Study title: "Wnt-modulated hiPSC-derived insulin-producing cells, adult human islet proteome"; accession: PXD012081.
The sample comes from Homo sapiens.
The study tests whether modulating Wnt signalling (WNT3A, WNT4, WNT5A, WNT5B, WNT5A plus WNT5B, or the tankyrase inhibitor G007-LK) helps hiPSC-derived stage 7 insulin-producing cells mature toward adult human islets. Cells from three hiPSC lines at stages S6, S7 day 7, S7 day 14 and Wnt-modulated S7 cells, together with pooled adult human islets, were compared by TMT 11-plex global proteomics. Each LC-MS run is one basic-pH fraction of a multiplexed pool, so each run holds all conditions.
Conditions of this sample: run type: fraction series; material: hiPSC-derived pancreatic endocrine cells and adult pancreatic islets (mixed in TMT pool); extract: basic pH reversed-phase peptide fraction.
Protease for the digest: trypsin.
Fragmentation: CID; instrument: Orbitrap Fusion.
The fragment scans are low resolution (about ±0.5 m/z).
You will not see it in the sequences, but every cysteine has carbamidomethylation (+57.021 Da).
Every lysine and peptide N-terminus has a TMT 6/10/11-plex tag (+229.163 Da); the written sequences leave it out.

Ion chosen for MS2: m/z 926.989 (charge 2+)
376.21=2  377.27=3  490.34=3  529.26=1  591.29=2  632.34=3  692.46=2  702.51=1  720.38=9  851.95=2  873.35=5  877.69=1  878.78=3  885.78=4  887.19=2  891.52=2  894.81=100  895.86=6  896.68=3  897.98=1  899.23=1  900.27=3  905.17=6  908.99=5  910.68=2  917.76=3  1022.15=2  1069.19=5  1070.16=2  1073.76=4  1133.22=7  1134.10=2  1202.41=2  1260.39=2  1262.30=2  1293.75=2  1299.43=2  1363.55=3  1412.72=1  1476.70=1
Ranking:
* FITEPVSGAEM[Oxidation]GTLR | 90%
PTMs: oxidation on M11; Theoretical neutral mass: 1851.9603 Da; Backbone bonds with an ion: 5 of 14; Protein: Cingulin (CGN, Q9P2M7); Taxon: Homo sapiens; Neutral mass: 1851.963 Da; Residues whose order the peaks leave open: P5-E10, M11-R15
Interpreted peaks: {"b1": 377.27, "b2": 490.34, "b3": 591.29, "b4": 720.38, "b10": 1260.39, "y13": 1363.55}